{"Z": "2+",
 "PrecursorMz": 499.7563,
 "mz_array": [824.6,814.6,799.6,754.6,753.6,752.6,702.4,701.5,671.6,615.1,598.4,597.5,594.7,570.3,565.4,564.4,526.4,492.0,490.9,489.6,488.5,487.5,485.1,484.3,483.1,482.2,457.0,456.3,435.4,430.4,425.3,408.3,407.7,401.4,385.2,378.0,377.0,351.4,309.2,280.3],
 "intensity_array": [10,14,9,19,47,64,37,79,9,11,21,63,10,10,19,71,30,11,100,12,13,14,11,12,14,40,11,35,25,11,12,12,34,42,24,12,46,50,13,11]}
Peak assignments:
mz,ion
490.9,prec-H2O++
701.5,y5+
564.4,y4+
351.4,y5++
401.4,y3+
702.4,y5+ 13C
456.3,y7++
435.4,b4+
565.4,y4+ 13C
814.6,y6+
280.3,b3-H2O+
824.6,b7+
Best candidate: SPIHYPER (almost certain, 99%)
Mods: none
Monoisotopic mass: 997.4981 Da
Matched intensity: 45%
Bonds covered: 6 of 7
Measured neutral mass: 997.498 Da
Order taken from the database: P6-E7

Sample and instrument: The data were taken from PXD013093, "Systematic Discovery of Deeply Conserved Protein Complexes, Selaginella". The sample material stems from Selaginella moellendorffii. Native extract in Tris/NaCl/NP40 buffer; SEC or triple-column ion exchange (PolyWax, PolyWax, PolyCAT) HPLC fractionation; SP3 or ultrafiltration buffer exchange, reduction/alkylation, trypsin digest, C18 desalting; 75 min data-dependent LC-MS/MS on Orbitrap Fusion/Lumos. Enzymatic digestion was performed using trypsin. Spectra were acquired on Orbitrap Fusion Lumos. Low-resolution MS/MS; allow 0.5 m/z on fragment masses.